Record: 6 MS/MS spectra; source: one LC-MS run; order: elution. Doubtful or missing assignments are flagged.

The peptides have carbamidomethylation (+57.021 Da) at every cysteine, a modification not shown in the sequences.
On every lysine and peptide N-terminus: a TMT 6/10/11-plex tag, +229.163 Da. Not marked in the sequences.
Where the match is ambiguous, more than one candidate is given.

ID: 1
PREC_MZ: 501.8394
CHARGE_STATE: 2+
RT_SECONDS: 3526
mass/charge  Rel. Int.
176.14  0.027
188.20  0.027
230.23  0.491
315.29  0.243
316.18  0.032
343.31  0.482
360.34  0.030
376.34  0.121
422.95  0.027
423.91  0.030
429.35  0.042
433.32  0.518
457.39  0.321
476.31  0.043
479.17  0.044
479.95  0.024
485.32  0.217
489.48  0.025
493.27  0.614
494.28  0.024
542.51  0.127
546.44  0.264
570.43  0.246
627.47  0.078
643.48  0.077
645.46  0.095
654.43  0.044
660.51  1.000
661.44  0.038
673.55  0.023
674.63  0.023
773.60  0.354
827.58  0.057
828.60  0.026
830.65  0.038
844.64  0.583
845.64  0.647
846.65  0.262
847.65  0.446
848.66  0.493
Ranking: no confident match

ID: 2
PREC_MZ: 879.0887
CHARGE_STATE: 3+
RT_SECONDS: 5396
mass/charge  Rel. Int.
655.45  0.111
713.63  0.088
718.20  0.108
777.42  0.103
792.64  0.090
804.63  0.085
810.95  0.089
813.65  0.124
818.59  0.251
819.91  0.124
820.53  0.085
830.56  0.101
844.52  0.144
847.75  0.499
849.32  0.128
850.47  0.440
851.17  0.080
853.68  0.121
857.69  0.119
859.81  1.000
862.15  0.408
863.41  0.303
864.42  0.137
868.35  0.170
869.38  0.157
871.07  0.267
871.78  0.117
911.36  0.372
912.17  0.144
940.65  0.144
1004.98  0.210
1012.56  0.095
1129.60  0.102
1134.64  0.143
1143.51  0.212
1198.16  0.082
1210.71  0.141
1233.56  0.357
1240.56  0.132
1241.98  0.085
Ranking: unidentified

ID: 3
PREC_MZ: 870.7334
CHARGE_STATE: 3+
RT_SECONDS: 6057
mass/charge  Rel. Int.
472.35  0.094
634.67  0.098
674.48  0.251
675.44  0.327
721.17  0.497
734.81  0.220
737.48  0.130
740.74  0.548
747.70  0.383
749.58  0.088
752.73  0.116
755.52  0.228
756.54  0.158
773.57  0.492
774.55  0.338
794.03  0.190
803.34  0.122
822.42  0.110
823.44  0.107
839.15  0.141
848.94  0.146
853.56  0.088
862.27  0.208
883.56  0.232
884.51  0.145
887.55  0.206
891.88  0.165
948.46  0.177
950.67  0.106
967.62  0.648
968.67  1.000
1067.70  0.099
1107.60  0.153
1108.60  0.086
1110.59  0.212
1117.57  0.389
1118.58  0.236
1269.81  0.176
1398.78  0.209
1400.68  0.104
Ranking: unknown

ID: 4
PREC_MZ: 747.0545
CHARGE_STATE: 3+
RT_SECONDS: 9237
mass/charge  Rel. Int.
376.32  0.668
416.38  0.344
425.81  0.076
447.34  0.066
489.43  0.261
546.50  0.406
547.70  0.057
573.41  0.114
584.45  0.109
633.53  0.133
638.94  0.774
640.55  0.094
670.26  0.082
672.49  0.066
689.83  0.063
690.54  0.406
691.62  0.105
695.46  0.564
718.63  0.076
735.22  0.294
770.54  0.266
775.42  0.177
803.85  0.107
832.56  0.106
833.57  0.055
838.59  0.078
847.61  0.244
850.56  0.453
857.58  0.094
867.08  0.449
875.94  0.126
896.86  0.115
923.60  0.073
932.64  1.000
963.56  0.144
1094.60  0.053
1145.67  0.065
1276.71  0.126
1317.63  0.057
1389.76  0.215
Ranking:
* WM[Oxidation]AEIERDDIDMLK (very weak, 30%)
Assigned peaks: 376.32: y(1), 489.43: y(2), 963.56: y(6), 803.85: y(11)^2, 416.38: b(1), 1276.71: b(8), 638.94: b(8)^2, 875.94: b(12)^2, 932.64: b(13)^2, 867.08: b(12)-18^2, 923.60: b(13)-18^2

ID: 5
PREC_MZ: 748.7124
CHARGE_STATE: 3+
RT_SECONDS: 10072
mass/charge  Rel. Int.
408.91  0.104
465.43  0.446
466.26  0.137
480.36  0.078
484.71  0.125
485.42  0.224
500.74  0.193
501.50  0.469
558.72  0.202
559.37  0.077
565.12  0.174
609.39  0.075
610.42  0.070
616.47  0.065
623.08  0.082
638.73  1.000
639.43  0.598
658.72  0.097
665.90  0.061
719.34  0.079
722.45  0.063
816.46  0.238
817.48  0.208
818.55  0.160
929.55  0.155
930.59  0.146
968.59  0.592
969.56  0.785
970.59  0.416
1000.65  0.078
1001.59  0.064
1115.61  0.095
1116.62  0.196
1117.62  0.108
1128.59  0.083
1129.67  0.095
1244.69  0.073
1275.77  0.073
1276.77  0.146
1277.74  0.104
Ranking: unknown

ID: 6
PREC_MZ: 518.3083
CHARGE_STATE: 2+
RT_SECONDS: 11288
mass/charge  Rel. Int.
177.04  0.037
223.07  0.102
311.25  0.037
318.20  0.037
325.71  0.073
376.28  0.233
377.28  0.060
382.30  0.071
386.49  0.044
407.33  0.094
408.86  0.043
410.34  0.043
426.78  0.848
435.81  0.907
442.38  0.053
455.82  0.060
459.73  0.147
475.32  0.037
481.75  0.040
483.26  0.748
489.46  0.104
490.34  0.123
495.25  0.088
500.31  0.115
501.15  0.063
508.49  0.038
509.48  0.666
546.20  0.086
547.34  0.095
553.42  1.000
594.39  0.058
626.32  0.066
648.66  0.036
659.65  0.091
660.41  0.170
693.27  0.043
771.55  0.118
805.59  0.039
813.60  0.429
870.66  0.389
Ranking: no peptide assigned

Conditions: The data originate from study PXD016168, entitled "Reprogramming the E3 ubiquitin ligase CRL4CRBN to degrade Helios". Biological source: Homo sapiens. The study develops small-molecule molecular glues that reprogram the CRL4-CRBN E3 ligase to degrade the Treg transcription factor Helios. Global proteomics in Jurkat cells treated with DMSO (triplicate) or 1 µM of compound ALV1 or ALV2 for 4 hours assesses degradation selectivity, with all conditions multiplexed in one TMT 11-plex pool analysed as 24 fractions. The sample: run type: fraction series; strain: Jurkat; material: cells; health: T-cell acute lymphoblastic leukemia cell line; time: 4 hours; tmt channels: vehicle (DMSO) x3, ALV1 1 µM, ALV2 1 µM; fraction: 17. The proteins had been digested by trypsin. Acquired on Orbitrap Fusion Lumos with CID. Low-resolution MS/MS; allow 0.5 m/z on fragment masses.